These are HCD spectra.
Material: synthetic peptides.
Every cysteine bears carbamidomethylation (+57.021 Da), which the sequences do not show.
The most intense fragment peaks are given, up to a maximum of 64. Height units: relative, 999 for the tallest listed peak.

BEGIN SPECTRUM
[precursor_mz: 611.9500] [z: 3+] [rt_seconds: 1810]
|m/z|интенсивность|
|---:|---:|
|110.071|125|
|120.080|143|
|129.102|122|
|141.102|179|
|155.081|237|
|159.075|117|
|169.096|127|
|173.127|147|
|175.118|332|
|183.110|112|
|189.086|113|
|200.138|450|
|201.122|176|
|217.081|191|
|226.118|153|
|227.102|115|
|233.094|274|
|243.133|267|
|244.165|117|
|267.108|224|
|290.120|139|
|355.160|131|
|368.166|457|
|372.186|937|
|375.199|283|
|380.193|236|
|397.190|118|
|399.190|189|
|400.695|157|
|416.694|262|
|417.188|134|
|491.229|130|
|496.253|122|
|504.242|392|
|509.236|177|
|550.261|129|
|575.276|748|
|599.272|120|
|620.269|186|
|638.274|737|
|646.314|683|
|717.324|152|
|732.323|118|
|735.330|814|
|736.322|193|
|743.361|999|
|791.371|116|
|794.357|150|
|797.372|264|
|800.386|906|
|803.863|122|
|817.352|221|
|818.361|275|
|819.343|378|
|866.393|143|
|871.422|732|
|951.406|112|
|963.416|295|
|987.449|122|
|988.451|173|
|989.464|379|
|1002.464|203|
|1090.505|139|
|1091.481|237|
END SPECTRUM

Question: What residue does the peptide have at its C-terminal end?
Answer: Residue: arginine (R).

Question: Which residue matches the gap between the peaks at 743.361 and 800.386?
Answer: Here the gap is 57.025, a match for glycine (G) with its residue mass of 57.021.

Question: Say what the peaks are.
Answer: 110.071 imm(H); 141.102 PA-CO internal; 155.081 GP internal; 169.096 PA internal; 175.118 y1; 226.118 AGP internal; 227.102 EP internal; 243.133 LE internal; 267.108 b2; 368.166 b6^2+; 372.186 y7^2+; 375.199 y3; 380.193 b3; 397.190 PPMA internal; 400.695 y8^2+; 416.694 b7^2+; 491.229 b4-H2O; 504.242 y4; 509.236 b4; 550.261 y11^2+; 575.276 y5; 620.269 b5-H2O; 638.274 b5; 646.314 y6; 717.324 b6-H2O; 735.330 b6; 743.361 y7; 800.386 y8; 871.422 y9; 963.416 b8; 1002.464 y10; 1091.481 b10

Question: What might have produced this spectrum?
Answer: EHLEEPPMAGPAAEAER
How sure: 0.99